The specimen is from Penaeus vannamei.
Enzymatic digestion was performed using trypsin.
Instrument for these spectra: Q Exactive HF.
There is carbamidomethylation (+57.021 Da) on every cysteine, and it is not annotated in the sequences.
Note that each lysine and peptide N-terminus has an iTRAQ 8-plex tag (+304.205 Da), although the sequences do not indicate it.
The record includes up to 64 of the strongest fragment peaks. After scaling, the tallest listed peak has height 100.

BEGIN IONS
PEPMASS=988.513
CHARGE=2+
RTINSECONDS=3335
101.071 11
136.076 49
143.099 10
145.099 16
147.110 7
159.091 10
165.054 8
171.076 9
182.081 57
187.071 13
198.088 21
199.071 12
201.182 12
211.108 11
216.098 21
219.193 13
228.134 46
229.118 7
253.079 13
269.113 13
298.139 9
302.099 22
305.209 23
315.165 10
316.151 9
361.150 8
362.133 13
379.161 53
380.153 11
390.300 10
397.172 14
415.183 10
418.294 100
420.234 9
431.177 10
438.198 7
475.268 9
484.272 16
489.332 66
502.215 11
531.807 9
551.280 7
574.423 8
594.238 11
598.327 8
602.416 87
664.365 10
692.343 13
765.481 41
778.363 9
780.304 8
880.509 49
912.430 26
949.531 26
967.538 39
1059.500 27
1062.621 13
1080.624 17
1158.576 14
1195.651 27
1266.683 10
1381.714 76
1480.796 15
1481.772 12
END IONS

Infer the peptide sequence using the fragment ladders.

The 2+ precursor at m/z 988.513 corresponds to a neutral mass of 1975.011 Da.

Beginning at water plus a proton (19.018), read the y ions from the C-terminus:
y1 182.081: +163.063 = Y
y2 269.113: +87.032 = S
y3 397.172: +128.059 = Q
The gap from the last y ion to the whole peptide (MH+) is 1578.85, which corresponds to an unread stretch

Series: b; read from: N-terminus; start: a proton (1.007):
b1 418.294: +417.287 = L/I with the terminal +304.21
b2 489.332: +71.038 = A
b3 602.416: +113.084 = L/I
b4 765.481: +163.065 = Y
b5 880.509: +115.028 = D
b6 967.538: +87.029 = S
b7 1080.624: +113.086 = L/I
b8 1195.651: +115.027 = D
b9 1266.683: +71.032 = A
b10 1381.714: +115.031 = D
b11 1480.796: +99.082 = V

b 1480.796 plus y 397.172 differs from the neutral mass plus two protons by 99.06 = V

The matched peptide is IALYDSLDADVVQSY, calculated mass 1975.009 Da. The ladders do not distinguish L from I.

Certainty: 0.99
Labelled peaks: y1 182.081; y2 269.113; y3 397.172; b1 418.294; b2 489.332; b3 602.416; b4 765.481; b5 880.509; b6 967.538; b7 1080.624; b8 1195.651; b9 1266.683; b10 1381.714; b11 1480.796; y3-H2O 379.161; b6-H2O 949.531; b7-H2O 1062.621; a1 390.300; a3 574.423; internal DA 187.071; internal QS-H2O 198.088; internal QS 216.098; internal VQ 228.134; internal LD 229.118; internal DSL-H2O 298.139; internal DAD 302.099; internal VQS 315.165; internal DSL 316.151; internal LDAD 415.183; internal DSLD 431.177; imm Q 101.071; imm Y 136.076